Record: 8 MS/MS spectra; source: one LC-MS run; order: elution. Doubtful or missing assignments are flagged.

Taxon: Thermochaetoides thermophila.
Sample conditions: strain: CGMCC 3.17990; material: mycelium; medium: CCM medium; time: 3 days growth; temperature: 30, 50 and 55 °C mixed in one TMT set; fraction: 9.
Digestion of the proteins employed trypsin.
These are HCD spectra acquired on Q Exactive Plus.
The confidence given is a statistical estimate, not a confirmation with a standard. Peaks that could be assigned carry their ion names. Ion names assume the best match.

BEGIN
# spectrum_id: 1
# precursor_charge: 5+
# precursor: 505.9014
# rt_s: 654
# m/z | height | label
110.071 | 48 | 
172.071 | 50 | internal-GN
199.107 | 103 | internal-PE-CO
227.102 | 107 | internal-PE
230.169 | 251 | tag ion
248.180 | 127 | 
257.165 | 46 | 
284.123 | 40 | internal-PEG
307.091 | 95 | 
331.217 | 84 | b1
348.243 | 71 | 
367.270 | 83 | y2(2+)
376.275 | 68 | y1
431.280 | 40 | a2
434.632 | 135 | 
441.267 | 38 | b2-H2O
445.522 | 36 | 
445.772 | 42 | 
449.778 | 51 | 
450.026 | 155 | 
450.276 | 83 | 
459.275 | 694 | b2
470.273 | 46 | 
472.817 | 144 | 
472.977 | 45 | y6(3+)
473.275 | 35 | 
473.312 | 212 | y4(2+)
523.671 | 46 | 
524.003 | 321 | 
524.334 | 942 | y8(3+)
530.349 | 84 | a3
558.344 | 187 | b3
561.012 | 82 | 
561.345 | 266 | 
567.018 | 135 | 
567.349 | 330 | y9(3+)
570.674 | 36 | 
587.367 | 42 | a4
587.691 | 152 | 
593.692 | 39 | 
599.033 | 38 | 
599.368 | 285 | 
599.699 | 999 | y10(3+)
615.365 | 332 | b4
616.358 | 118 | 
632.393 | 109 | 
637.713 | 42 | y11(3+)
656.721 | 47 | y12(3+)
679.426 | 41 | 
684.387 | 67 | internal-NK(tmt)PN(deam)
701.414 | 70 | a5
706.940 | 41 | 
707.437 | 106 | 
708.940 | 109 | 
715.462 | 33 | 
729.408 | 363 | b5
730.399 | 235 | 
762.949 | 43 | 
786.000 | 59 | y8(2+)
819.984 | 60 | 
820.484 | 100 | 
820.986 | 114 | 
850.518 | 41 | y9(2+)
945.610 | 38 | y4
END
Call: (tmt)-TQVGNPEGPNK(tmt)PN(deam)K(tmt)K(tmt) (75%); or (tmt)-TQVGNPEGPN(deam)K(tmt)PNK(tmt)K(tmt) (20%)
Organism: Chaetomium thermophilum
Precursor neutral mass: 2524.471 Da

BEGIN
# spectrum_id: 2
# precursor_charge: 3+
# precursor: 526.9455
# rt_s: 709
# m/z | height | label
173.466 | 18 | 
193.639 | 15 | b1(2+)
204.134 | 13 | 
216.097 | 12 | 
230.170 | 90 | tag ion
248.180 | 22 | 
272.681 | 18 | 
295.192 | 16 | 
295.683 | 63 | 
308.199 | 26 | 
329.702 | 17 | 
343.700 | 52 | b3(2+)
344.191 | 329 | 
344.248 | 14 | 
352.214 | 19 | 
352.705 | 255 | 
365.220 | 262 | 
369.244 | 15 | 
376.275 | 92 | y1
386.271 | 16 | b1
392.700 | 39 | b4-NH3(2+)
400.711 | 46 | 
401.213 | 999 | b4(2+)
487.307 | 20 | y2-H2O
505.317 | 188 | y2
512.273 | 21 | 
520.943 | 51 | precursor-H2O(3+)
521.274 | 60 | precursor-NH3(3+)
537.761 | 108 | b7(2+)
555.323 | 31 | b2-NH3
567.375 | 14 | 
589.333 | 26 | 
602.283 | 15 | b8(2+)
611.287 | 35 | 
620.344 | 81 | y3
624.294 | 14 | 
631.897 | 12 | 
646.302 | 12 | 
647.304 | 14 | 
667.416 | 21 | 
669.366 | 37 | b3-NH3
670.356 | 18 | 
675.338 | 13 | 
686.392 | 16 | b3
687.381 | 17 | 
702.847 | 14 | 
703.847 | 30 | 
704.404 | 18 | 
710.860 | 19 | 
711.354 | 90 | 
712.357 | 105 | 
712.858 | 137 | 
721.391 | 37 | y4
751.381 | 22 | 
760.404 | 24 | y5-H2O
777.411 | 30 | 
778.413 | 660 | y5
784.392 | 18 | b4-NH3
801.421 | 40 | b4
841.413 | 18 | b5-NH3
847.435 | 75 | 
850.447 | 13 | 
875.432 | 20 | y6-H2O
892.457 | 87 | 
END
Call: (tmt)-RWNN(deam)GTDEK(tmt) (70%); or (tmt)-RWN(deam)NGTDEK(tmt) (25%)
Organism: Chaetomium thermophilum
Precursor neutral mass: 1577.815 Da

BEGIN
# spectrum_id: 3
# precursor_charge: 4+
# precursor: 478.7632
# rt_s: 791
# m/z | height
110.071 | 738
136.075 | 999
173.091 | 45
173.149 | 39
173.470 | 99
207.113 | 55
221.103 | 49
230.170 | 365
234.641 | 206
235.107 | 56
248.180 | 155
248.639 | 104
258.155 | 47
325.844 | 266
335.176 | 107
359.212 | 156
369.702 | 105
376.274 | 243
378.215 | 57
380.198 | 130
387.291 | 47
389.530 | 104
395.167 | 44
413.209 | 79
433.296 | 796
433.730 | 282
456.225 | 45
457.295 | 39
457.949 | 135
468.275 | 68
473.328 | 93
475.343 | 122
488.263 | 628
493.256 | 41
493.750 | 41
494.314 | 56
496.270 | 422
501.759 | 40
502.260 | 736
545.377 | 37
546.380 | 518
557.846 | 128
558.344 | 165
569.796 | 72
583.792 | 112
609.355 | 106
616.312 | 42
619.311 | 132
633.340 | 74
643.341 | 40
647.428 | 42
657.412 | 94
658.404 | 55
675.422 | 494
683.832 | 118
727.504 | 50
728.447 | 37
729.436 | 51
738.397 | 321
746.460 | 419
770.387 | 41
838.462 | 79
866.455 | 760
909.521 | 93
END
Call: no reliable match
Precursor neutral mass: 1911.024 Da

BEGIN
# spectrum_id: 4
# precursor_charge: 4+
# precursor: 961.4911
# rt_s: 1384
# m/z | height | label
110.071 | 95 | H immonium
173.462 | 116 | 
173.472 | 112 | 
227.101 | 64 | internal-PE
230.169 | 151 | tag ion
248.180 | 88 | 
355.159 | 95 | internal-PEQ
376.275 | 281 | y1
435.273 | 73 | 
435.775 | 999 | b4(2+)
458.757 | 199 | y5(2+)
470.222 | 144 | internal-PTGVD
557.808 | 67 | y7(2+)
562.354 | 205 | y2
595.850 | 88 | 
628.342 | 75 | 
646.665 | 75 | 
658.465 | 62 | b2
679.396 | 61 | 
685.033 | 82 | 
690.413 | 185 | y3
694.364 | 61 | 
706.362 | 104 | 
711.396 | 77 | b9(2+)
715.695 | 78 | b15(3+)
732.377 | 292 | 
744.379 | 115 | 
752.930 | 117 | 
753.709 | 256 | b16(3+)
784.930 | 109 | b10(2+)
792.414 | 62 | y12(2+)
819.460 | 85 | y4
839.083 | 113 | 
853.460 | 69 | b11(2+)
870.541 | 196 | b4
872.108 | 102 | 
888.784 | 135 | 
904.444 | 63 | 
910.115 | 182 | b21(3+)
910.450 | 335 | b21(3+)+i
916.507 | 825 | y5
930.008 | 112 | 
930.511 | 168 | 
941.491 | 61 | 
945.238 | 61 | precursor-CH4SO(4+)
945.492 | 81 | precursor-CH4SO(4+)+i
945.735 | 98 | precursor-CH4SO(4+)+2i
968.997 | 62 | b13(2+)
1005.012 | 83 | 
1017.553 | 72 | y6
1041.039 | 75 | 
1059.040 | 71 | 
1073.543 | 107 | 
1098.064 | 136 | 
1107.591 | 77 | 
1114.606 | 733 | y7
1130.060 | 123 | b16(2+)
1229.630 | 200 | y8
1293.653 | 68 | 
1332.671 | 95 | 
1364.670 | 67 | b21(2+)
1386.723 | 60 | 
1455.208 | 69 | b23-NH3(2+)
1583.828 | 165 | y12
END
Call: (tmt)-K(tmt)APN(deam)GSM(ox)FLFHAC(cam)AHNPTGVDPTPEQWK(tmt) via the M+1 peak (90%)
Organism: Chaetomium thermophilum
Precursor neutral mass: 3841.935 Da (M+1 peak)

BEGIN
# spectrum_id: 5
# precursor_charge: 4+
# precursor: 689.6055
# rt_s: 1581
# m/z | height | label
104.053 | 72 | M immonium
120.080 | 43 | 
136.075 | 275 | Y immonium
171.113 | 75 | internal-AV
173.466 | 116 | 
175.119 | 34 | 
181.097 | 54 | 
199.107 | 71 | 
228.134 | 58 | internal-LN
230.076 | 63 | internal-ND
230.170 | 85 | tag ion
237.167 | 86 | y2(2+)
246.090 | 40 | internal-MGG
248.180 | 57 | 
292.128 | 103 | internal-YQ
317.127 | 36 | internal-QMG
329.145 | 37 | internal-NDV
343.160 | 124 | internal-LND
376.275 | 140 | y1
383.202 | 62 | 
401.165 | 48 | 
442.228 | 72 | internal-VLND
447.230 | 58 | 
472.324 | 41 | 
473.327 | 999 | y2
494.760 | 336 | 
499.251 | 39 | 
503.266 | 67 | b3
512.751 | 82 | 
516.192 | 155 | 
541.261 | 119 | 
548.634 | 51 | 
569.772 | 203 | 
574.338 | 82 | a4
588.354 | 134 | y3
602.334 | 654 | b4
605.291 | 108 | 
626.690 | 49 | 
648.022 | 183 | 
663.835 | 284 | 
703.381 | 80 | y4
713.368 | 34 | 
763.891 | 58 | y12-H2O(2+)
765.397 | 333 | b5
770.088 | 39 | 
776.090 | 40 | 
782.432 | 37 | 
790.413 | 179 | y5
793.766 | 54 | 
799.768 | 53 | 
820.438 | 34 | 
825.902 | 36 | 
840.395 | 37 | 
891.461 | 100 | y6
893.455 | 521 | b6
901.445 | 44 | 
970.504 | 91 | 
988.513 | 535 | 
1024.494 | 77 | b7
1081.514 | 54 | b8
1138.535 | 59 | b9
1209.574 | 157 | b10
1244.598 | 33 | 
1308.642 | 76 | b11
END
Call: (tmt)-ESGVYQMGGAVLNDVP(ox)TSDDPK(tmt) via the M+2 peak (90%)
Organism: Chaetomium thermophilum
Precursor neutral mass: 2754.393 Da (M+2 peak)

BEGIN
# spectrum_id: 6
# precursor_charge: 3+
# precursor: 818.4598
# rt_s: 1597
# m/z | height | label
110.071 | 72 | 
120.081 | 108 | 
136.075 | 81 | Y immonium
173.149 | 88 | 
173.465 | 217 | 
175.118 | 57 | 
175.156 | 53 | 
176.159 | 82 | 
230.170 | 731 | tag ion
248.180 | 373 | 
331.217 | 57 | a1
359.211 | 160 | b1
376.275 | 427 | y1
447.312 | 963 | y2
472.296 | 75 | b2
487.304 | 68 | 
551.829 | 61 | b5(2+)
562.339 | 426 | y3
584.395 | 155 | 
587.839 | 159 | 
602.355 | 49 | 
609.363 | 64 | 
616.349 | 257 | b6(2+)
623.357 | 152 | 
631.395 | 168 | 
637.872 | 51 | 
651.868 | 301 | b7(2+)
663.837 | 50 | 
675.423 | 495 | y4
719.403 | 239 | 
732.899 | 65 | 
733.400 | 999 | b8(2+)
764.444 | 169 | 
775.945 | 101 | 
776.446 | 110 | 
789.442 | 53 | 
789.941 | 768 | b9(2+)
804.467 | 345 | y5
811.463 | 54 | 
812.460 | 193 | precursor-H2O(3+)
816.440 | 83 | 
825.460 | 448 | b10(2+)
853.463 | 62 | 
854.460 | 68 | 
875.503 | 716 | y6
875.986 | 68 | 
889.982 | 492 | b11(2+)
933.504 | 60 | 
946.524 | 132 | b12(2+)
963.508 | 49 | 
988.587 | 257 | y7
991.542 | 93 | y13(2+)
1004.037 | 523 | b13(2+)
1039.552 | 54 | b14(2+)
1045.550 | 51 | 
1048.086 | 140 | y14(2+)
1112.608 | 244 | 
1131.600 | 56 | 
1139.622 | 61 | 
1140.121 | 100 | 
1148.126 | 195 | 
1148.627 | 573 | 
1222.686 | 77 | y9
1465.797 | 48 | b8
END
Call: (tmt)-ELSK(tmt)E(cam)EAYIAELDAK(tmt) (65%); or (tmt)-ELSK(tmt)EE(cam)AYIAELDAK(tmt) (5%); or another sequence or form (30%)
Precursor neutral mass: 2452.358 Da

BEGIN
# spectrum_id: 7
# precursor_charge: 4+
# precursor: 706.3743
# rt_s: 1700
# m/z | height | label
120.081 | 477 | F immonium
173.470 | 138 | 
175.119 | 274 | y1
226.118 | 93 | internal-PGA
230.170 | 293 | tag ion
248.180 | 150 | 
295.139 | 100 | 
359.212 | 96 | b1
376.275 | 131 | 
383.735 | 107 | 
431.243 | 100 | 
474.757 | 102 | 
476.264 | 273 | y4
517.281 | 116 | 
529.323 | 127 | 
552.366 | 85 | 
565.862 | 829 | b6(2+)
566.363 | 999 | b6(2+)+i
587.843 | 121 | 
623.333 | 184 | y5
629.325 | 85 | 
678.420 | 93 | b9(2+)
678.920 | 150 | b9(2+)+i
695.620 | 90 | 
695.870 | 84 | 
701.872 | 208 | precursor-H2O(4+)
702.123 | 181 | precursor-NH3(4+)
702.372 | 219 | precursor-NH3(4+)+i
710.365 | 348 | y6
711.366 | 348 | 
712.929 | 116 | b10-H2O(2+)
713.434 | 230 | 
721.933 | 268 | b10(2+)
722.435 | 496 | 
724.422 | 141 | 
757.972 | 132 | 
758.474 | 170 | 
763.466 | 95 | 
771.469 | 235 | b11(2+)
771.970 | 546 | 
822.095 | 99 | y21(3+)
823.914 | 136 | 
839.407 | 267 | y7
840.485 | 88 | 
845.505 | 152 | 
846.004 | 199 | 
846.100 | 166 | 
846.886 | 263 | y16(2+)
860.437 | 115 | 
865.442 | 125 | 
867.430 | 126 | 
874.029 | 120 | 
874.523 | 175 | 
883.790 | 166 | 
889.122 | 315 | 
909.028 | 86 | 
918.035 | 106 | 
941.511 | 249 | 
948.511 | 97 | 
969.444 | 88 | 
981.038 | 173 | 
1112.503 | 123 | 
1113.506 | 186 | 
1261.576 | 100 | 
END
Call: (tmt)-ETVTLK(tmt)PGASVFGSEESFGMIR and a sodium ion in place of a proton (+21.982 Da), position not fixed by the fragments (40%); or another sequence or form (60%)
Precursor neutral mass: 2821.468 Da

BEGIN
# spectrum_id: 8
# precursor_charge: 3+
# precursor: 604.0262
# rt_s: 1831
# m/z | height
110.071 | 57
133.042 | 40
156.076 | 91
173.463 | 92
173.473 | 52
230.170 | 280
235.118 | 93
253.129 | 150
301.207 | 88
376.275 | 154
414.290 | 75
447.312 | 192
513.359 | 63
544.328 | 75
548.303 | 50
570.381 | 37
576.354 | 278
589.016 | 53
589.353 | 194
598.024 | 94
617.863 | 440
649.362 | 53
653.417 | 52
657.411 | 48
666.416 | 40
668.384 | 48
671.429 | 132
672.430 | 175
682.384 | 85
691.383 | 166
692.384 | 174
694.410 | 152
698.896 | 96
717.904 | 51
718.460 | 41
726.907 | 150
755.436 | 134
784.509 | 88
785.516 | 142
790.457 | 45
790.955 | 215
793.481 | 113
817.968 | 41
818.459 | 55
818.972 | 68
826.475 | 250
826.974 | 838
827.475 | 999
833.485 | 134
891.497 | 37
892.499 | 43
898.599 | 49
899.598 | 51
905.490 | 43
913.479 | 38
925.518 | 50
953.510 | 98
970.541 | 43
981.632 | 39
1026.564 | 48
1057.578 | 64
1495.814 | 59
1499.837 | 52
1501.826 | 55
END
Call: no confident match
Precursor neutral mass: 1809.057 Da